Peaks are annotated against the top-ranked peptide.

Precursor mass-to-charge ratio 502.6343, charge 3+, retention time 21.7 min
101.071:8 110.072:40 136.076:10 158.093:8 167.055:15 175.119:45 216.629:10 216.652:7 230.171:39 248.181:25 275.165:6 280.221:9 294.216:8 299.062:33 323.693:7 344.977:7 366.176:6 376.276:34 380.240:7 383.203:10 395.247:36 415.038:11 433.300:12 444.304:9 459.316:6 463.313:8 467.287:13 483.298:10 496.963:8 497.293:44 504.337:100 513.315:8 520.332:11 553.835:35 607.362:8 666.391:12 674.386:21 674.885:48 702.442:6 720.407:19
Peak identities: 175.119: y1 | 497.293: b4++ | 230.171: cleaved tag | 553.835: b5++ | 666.391: b7++ | 136.076: Imm-Y | 383.203: y3-NH3 | 101.071: Imm-Q | 496.963: prec-NH3+++ | 158.093: y1-NH3 | 294.216: b1++ | 513.315: y4
Proposed peptide: [+229.1629]-K[+229.1629]NYELPQR - firm, 98%
PTMs: a TMT 6/10/11-plex tag on the N-terminus and a TMT 6/10/11-plex tag on K1; Chemical formula: C62[13C]8H114N16[15N]2O18; Bonds covered: 4 of 7; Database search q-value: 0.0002; Protein's organism: Rattus norvegicus; Precursor neutral mass: 1504.881 Da

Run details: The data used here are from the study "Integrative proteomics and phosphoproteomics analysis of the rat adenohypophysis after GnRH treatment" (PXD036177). This one is from Rattus norvegicus. Experimental condition: material: adenohypophysis; multiplexed conditions: negative control and GnRH (gonadorelin) treated. Proteins were proteolysed with trypsin. Setup: Q Exactive HF, HCD.